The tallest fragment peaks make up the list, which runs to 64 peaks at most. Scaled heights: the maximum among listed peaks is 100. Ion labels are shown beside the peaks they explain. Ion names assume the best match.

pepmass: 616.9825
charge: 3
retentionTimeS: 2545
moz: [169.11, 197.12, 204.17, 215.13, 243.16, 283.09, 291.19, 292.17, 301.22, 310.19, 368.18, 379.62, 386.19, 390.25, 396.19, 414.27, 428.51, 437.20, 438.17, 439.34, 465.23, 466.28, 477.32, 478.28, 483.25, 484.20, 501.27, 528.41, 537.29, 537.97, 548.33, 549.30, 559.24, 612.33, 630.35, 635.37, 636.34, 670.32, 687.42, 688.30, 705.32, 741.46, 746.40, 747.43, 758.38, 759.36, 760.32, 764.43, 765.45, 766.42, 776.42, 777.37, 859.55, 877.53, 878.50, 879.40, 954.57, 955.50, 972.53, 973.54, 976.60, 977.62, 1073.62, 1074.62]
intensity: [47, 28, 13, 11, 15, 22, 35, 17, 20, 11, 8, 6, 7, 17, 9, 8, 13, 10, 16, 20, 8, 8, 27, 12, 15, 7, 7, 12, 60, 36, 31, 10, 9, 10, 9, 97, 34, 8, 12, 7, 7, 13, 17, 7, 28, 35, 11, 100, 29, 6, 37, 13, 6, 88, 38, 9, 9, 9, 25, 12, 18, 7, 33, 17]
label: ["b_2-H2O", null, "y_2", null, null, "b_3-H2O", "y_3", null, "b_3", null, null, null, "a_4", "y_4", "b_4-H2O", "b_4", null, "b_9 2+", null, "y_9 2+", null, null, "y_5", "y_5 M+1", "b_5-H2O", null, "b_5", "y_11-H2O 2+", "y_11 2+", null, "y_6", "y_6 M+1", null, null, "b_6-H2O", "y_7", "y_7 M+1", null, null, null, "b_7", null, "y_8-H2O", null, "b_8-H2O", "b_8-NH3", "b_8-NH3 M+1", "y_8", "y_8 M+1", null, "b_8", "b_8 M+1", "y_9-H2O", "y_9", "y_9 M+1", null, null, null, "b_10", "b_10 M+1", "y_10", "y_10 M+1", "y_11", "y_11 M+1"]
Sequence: EGNLSFGAPVLESASVSGK [high]
Mods: none
Error: -0.5 ppm
Explained intensity: 79%
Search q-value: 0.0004
Taxon: Ruminiclostridium cellulolyticum
Stretches of unproven order: E1-N3, F6-G7, G18-K19

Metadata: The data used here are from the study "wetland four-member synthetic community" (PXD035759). Sample conditions: organism: Ruminiclostridium cellulolyticum + Desulfovibrio vulgaris + Methanospirillum hungatei + Methanosaeta concilii; strain: H10 + Hildenborough + JF-1 + GP6; material: cells (quad-culture cell pellet); medium: modified VM medium with 10 g/L cellulose. The protein sample was treated with trypsin for digestion. Instrument = LTQ Orbitrap Elite; fragmentation = HCD. Low-resolution MS/MS; allow 0.5 m/z on fragment masses.